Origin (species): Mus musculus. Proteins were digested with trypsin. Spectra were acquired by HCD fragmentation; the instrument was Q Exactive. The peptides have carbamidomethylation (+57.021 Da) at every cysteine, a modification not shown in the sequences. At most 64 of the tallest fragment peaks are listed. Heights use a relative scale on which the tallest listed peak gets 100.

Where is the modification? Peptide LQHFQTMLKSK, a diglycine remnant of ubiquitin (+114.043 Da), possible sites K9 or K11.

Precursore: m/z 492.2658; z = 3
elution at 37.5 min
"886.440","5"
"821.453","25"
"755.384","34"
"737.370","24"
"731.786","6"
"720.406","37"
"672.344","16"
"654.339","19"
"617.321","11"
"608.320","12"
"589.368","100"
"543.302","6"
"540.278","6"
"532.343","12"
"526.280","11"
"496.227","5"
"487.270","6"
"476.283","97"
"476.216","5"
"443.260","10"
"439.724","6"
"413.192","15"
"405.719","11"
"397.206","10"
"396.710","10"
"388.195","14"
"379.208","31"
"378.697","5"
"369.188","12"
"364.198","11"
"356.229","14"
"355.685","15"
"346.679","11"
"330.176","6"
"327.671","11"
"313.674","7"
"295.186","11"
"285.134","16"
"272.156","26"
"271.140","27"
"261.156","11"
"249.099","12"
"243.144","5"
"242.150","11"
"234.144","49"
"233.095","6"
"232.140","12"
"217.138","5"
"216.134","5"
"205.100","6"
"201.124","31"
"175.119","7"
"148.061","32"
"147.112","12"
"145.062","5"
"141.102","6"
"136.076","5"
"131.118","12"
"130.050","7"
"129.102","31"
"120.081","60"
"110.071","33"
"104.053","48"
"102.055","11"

The fragment evidence, y1 at 147.112 and y2 at 234.144, agrees with K9 but not with K11. The peptide is LQHFQTMLK[+114.0429]SK, with the modification on K9.

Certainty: 0.99
Peak assignments:
  104.053 imm(M)
  110.071 imm(H)
  120.081 imm(F)
  129.102 y1-H2O
  147.112 y1
  205.100 int TM-CO
  216.134 y2-H2O
  233.095 int TM
  234.144 y2
  242.150 b2
  285.134 int HF
  295.186 y4(2+)
  327.671 b5(2+)
  330.176 int K[+114.0429]S
  356.229 int LK[+114.0429]
  369.188 b6-H2O(2+)
  379.208 b3
  413.192 int QHF
  443.260 int LK[+114.0429]S
  476.283 y3
  487.270 int MLK[+114.0429]
  526.280 b4
  540.278 y8-NH3(2+)
  589.368 y4
  608.320 y9-H2O(2+)
  617.321 y9(2+)
  654.339 b5
  672.344 y10-H2O(2+)
  720.406 y5
  737.370 b6-H2O
  755.384 b6
  821.453 y6